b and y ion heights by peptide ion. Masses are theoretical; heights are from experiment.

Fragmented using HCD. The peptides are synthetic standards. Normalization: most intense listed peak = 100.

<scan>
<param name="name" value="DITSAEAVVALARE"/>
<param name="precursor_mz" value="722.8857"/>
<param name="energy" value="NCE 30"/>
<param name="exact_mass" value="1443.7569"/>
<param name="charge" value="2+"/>
<ions>
  <pt m_z="229.118" rel="85" annotation="b2"/>
  <pt m_z="304.162" rel="20" annotation="y2"/>
  <pt m_z="330.166" rel="37" annotation="b3"/>
  <pt m_z="375.199" rel="32" annotation="y3"/>
  <pt m_z="488.283" rel="34" annotation="y4"/>
  <pt m_z="559.320" rel="66" annotation="y5"/>
  <pt m_z="617.278" rel="10" annotation="b6"/>
  <pt m_z="658.388" rel="100" annotation="y6"/>
  <pt m_z="688.315" rel="29" annotation="b7"/>
  <pt m_z="757.457" rel="73" annotation="y7"/>
  <pt m_z="787.383" rel="12" annotation="b8"/>
  <pt m_z="828.494" rel="85" annotation="y8"/>
  <pt m_z="957.536" rel="100" annotation="y9"/>
  <pt m_z="1028.573" rel="54" annotation="y10"/>
  <pt m_z="1115.605" rel="61" annotation="y11"/>
  <pt m_z="1216.653" rel="49" annotation="y12"/>
</ions>
</scan>

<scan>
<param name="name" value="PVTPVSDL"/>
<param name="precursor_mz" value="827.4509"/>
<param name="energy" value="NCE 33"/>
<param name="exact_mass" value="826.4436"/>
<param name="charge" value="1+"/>
<ions>
  <pt m_z="132.102" rel="5" annotation="y1"/>
  <pt m_z="197.128" rel="53" annotation="b2"/>
  <pt m_z="247.129" rel="4" annotation="y2"/>
  <pt m_z="298.176" rel="54" annotation="b3"/>
  <pt m_z="334.161" rel="13" annotation="y3"/>
  <pt m_z="395.229" rel="3" annotation="b4"/>
  <pt m_z="494.297" rel="9" annotation="b5"/>
  <pt m_z="530.282" rel="100" annotation="y5"/>
  <pt m_z="631.330" rel="22" annotation="y6"/>
  <pt m_z="696.356" rel="8" annotation="b7"/>
</ions>
</scan>

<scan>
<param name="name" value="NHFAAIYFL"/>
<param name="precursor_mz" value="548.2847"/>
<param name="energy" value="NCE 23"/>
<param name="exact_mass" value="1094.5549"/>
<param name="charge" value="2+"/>
<ions>
  <pt m_z="132.102" rel="13" annotation="y1"/>
  <pt m_z="252.109" rel="2" annotation="b2"/>
  <pt m_z="279.170" rel="46" annotation="y2"/>
  <pt m_z="327.672" rel="2" annotation="b6++"/>
  <pt m_z="399.178" rel="3" annotation="b3"/>
  <pt m_z="409.203" rel="15" annotation="b7++"/>
  <pt m_z="442.234" rel="6" annotation="y3"/>
  <pt m_z="470.215" rel="3" annotation="b4"/>
  <pt m_z="482.737" rel="5" annotation="b8++"/>
  <pt m_z="541.252" rel="12" annotation="b5"/>
  <pt m_z="626.355" rel="3" annotation="y5"/>
  <pt m_z="654.336" rel="55" annotation="b6"/>
  <pt m_z="817.399" rel="100" annotation="b7"/>
  <pt m_z="964.468" rel="22" annotation="b8"/>
</ions>
</scan>